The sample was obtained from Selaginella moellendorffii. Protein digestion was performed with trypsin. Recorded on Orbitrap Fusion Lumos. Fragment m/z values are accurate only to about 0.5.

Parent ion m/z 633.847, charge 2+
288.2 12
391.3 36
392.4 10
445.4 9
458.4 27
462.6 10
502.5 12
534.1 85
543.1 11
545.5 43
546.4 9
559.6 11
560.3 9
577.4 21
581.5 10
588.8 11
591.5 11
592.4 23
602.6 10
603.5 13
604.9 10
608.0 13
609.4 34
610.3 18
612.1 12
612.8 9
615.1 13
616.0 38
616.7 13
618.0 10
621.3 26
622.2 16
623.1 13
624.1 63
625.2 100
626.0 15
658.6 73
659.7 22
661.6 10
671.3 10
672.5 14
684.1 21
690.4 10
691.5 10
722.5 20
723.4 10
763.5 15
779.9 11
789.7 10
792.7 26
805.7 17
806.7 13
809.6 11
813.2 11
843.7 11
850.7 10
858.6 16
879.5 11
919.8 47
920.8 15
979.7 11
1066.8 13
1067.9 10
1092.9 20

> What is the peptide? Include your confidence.
1. SLM(ox)NFLSGILR, 99%

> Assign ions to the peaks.
b4-NH3+: 445.4
y4+: 458.4
y9++: 534.1
y5+: 545.5
y5+ M+1: 546.4
b5-H2O+: 591.5
b5-NH3+: 592.4
b5+: 609.4
b5+ M+1: 610.3
precursor-H2O++: 625.2
y6+: 658.6
y6+ M+1: 659.7
b6+: 722.5
b6+ M+1: 723.4
y7+: 805.7
b7+: 809.6
y8+: 919.8
y8+ M+1: 920.8
b9+: 979.7
y9+: 1066.8
y9+ M+1: 1067.9

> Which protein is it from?
Coatomer subunit gamma (SELMODRAFT_185391, D8T4Q4), residues 403 to 413 (shared; other genes: 1).